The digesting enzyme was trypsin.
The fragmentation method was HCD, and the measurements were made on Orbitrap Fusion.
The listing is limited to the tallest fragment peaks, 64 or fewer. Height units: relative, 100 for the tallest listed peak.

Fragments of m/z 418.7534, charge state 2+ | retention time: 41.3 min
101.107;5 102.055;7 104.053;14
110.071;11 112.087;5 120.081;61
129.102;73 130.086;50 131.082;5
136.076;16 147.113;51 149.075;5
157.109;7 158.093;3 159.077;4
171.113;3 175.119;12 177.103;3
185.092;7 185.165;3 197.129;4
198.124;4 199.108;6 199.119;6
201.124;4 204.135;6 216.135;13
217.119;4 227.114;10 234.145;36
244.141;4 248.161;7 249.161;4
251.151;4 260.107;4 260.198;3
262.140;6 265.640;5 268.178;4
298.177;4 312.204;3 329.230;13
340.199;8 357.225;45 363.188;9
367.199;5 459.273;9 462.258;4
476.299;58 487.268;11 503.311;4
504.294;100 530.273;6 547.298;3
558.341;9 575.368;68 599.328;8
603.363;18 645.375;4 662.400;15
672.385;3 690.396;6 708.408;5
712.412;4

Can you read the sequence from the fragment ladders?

The precursor ion (m/z 418.7534, charge 2+) has a neutral mass of 835.492 Da.

The b series is read from the N-terminus and starts from a proton (1.007):
b2 244.141: +243.134 = a gap (could be D + K, or R + S, in either order)
b3 357.225: +113.084 = L/I
b4 504.294: +147.069 = F
b5 603.363: +99.069 = V
b6 690.396: +87.033 = S
Subtract the last b ion from the whole peptide (MH+, less water): 128.09 = K

So far the sequence reads <243.134>LFVSK, with masses in place of the unread parts. Each L may be isoleucine.

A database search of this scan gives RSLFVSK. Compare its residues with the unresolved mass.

Gap 243.134 -> RS (243.133)
The peptide's calculated mass is 835.492 Da.

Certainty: 0.99
Peaks accounted for: y1 (147.113) | y2 (234.145) | b2 (244.141) | b3 (357.225) | b4 (504.294) | b5 (603.363) | b6 (690.396) | y1-H2O (129.102) | y1-NH3 (130.086) | y2-H2O (216.135) | y2-NH3 (217.119) | b2-NH3 (227.114) | b3-NH3 (340.199) | b4-NH3 (487.268) | b6-H2O (672.385) | a3 (329.230) | a4 (476.299) | a5 (575.368) | a6 (662.400) | int(SL) (201.124) | K immonium (101.107) | R-NH3 immonium (112.087) | F immonium (120.081)